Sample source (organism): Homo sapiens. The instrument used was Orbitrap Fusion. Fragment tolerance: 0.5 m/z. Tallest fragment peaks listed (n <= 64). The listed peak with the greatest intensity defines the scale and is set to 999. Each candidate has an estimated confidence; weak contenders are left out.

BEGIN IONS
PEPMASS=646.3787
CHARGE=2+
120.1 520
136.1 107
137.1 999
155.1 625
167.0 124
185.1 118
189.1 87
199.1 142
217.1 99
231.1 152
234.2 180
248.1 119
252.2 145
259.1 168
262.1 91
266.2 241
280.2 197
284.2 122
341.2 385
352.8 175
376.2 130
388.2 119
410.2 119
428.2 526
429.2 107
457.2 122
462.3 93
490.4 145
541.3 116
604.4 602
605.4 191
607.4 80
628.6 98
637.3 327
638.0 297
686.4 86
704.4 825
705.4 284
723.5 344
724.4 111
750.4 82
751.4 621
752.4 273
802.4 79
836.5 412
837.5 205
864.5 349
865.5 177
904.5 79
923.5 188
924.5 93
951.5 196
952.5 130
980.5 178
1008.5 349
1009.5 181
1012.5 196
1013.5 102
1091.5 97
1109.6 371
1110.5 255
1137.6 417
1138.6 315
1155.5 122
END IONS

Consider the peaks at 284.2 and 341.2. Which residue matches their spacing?
Difference 57.0, in line with glycine (G) (residue mass 57.0).

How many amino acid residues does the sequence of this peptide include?
A total of 11 residues.

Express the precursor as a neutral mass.
1290.743 Da [(m/z − 1.00728) × 2].

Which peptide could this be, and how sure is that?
{"R(+10.01)LPLNFLSGEK(+8.01)": 0.99}

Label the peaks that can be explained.
120.1 = F immonium, 137.1 = y1-H2O, 155.1 = y1, 252.2 = a2, 262.1 = b2-H2O, 266.2 = y2-H2O, 280.2 = b2, 284.2 = y2, 341.2 = y3, 428.2 = y4, 429.2 = y4 isotope, 462.3 = a4, 490.4 = b4, 541.3 = y5, 604.4 = b5, 605.4 = b5 isotope, 637.3 = precursor-H2O 2+, 751.4 = b6, 752.4 = b6 isotope, 802.4 = y7, 864.5 = b7, 865.5 = b7 isotope, 923.5 = a8, 951.5 = b8, 952.5 = b8 isotope, 980.5 = a9, 1008.5 = b9, 1009.5 = b9 isotope, 1012.5 = y9, 1013.5 = y9 isotope, 1137.6 = b10, 1138.6 = b10 isotope

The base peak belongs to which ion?
Assignment for m/z 137.1: y1-H2O, i.e. the last residue (K), charge 1+ after loss of water.

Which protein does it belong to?
N-alpha-acetyltransferase 15, NatA auxiliary subunit (NAA15, Q9BXJ9), residues 295 to 305.

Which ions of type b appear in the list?
b2, b4, b5, b6, b7, b8, b9 and b10.

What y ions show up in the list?
y1, y2, y3, y4, y5, y7 and y9.